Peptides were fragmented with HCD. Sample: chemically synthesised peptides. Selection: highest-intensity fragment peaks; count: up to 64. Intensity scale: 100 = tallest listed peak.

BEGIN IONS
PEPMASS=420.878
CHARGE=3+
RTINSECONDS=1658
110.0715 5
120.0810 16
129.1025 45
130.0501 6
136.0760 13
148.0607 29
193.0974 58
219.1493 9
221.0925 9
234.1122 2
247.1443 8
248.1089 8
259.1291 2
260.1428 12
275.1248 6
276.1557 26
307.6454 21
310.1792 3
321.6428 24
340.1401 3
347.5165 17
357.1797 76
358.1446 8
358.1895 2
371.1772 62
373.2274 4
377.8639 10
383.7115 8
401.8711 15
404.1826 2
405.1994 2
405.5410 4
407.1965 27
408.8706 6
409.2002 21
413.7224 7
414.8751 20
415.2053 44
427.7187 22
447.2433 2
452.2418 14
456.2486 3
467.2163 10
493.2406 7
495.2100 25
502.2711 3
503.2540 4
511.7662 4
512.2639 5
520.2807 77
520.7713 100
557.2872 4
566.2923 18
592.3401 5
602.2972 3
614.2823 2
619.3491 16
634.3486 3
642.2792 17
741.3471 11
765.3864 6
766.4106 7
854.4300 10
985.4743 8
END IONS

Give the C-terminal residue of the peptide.
Residue: glutamate (E).

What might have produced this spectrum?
{"GYHHFVLMKE": 0.99}

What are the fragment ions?
520.7713,y8²⁺
520.2807,y4
371.1772,b6²⁺
193.0974,a2
415.2053,parent-NH3³⁺
148.0607,y1
407.1965,y3
276.1557,y2
495.2100,b4
321.6428,b5²⁺
427.7187,b7²⁺
414.8751,parent-H2O³⁺
642.2792,b5
347.5165,y8³⁺
619.3491,y5
120.0810,imm(F)
401.8711,y9³⁺
452.2418,y7²⁺
136.0760,imm(Y)
260.1428,internal MK
741.3471,b6
854.4300,b7
467.2163,a4
219.1493,internal FV-CO
221.0925,b2
383.7115,y6²⁺
248.1089,b4²⁺
247.1443,internal FV
985.4743,b8
493.2406,b8²⁺
766.4106,y6
275.1248,internal HH
130.0501,y1-H2O
110.0715,imm(H)
512.2639,y8-H2O²⁺ 13C
557.2872,b9²⁺
373.2274,internal LMK
503.2540,y4-NH3
511.7662,y8-H2O²⁺
310.1792,y5²⁺
340.1401,b3-H2O
602.2972,y9²⁺
502.2711,y4-H2O
614.2823,a5
259.1291,y2-NH3